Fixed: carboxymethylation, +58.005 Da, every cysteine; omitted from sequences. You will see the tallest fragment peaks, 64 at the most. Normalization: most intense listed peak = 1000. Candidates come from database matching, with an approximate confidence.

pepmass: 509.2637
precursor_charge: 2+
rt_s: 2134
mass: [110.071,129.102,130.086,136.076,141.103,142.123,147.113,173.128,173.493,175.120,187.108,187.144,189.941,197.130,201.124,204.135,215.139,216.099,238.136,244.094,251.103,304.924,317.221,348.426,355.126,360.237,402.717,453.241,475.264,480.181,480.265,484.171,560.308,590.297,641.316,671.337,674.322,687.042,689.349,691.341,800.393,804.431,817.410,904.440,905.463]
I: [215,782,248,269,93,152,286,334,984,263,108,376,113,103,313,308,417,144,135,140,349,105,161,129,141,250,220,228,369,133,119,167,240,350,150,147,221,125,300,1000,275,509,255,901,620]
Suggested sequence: ISQENEIGK (prob. 99%)
Precursor mass error: -1.0 ppm | Matched intensity: 33% | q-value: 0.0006 | Protein: Nibrin (NBN, O60934) | Precursor neutral mass: 1016.513 Da
Explained peaks:
mz,ion
129.102,y(1)-H2O
130.086,y(1)-NH3
147.113,y(1)
173.128,a(2)
187.108,y(2)-NH3
201.124,b(2)
204.135,y(2)
317.221,y(3)
560.308,y(5)
671.337,y(6)-H2O
689.349,y(6)
817.410,y(7)
904.440,y(8)

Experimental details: Species: Homo sapiens. Sample conditions: material: immortalized podocytes, streptavidin pulldown; treatment: BioID bait Cdc42; genotype: wild type. Proteins were proteolysed with trypsin. The instrument was Orbitrap Fusion.